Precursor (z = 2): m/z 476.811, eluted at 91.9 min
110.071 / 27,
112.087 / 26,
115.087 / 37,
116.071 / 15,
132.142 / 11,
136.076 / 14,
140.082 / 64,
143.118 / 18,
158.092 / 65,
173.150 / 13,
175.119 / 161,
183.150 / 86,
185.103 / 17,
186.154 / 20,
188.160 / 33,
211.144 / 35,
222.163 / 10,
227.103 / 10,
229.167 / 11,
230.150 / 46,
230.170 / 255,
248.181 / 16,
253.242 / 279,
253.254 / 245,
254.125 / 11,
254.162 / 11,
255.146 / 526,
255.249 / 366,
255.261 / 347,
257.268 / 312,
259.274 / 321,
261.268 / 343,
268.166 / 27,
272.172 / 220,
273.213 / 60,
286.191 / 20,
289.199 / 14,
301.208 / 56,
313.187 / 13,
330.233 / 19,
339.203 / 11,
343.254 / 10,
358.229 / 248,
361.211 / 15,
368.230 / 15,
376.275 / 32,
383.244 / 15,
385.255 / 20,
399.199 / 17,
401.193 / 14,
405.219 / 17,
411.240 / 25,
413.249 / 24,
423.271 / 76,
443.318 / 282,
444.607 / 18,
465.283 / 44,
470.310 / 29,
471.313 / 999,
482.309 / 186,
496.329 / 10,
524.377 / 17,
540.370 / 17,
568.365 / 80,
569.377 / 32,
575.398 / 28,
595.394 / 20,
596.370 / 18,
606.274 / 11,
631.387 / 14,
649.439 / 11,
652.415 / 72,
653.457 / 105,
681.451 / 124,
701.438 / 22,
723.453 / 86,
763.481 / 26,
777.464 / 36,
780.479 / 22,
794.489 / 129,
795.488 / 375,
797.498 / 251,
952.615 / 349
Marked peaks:
175.119 y1+ +R
272.172 y2+ +P
385.255 y3+ +I
482.309 y4+ +P
595.394 y5+ +I
652.415 y6+ +G
301.208 b1+ +[+229.1629]-A
358.229 b2+ +G
471.313 b3+ +I
568.365 b4+ +P
681.451 b5+ +I
158.092 y1-NH3+
254.162 y2-H2O+
255.146 y2-NH3+
368.230 y3-NH3+
465.283 y4-NH3+
273.213 a1+
330.233 a2+
443.318 a3+
540.370 a4+
653.457 a5+
952.615 parent+
268.166 internal-GIP
112.087 imm R-NH3
230.170 intact tag
Proposed sequence: [+229.1629]-AGIPIPR, 98%
Explained intensity: 49% | Neutral mass: 951.607 Da

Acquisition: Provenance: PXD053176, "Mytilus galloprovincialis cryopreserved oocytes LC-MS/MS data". Organism(s): Mytilus galloprovincialis. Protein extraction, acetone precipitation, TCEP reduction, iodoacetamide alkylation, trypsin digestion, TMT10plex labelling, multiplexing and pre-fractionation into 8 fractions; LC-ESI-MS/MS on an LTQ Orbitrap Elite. The sample: material: oocytes; multiplexed conditions: seawater control, DMSO 1.5 M, ethylene glycol 1.5 M, each cryoprotectant with flash freezing or monitored slow freezing; fraction: 6. The digestion used trypsin. Instrument = LTQ Orbitrap Elite.